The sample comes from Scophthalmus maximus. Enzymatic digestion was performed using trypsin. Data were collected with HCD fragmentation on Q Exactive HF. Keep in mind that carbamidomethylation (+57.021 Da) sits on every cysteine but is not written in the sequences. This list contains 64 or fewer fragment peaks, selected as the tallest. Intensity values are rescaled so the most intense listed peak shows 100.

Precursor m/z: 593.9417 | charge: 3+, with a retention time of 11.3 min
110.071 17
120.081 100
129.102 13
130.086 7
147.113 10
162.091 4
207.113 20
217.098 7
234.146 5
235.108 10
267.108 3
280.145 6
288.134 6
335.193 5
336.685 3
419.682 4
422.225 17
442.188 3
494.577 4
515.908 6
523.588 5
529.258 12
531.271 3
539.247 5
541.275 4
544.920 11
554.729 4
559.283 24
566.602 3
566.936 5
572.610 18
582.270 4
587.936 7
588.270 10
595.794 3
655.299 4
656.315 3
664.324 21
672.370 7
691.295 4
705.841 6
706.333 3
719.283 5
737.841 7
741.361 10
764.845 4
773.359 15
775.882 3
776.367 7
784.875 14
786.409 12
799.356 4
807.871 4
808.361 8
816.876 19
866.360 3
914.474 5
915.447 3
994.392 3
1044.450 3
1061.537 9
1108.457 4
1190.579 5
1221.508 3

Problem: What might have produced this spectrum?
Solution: FSAM[Oxidation]HEFQNLHSTSK
ID confidence: secure, 99%

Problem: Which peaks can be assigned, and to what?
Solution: imm. H (110.071) | imm. F (120.081) | y1-H2O (129.102) | y1-NH3 (130.086) | y1 (147.113) | a2 (207.113) | b2-H2O (217.098) | y2 (234.146) | b2 (235.108) | int HE (267.108) | y5++ (280.145) | b3-H2O (288.134) | y3 (335.193) | y6++ (336.685) | y4 (422.225) | y13+++ (515.908) | y9++ (531.271) | y5-H2O (541.275) | y14+++ (544.920) | b9++ (554.729) | y5 (559.283) | parent-CH4SO+++ (572.610) | parent-H2O+++ (587.936) | parent-NH3+++ (588.270) | y10++ (595.794) | y11++ (664.324) | y6 (672.370) | y12-CH4SO++ (705.841) | b6 (719.283) | y12++ (737.841) | y13-CH4SO++ (741.361) | y13++ (773.359) | y14-CH4SO++ (784.875) | y7 (786.409) | y14-H2O++ (807.871) | y14++ (816.876) | y8 (914.474) | b9-CH4SO (1044.450) | y9 (1061.537) | b9 (1108.457) | y10 (1190.579)